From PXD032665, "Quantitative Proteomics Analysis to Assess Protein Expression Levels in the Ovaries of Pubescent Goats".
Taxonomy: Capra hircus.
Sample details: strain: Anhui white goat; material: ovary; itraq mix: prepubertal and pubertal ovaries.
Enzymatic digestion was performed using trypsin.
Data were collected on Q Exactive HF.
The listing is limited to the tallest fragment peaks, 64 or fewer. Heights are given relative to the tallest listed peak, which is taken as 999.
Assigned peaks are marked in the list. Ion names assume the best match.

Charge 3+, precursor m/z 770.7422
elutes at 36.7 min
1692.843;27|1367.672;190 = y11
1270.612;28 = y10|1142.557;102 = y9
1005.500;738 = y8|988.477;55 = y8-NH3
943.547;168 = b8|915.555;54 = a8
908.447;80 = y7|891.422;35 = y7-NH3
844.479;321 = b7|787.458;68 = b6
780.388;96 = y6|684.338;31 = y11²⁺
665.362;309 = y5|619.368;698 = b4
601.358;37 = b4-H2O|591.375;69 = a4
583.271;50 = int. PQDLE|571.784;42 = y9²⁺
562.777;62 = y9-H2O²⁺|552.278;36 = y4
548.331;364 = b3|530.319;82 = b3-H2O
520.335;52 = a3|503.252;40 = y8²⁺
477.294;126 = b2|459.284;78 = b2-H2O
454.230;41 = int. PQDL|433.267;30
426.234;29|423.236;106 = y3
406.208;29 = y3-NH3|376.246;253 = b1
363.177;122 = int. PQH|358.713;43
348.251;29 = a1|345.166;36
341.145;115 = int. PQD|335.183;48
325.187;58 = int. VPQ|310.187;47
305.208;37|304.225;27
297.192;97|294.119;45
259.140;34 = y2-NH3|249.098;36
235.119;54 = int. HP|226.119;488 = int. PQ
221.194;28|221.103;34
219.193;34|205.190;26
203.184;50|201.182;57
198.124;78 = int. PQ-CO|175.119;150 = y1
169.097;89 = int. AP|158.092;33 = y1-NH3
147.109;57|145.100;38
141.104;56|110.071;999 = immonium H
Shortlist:
1. [+304.2054]-ATAAPAGVPQHPQDLEFTR - 0.99
Modifications: an iTRAQ 8-plex tag on the N-terminus
Chemical formula: C95[13C]7H160N29[15N]O31
Precursor mass error: -1.0 ppm
Matched intensity: 88%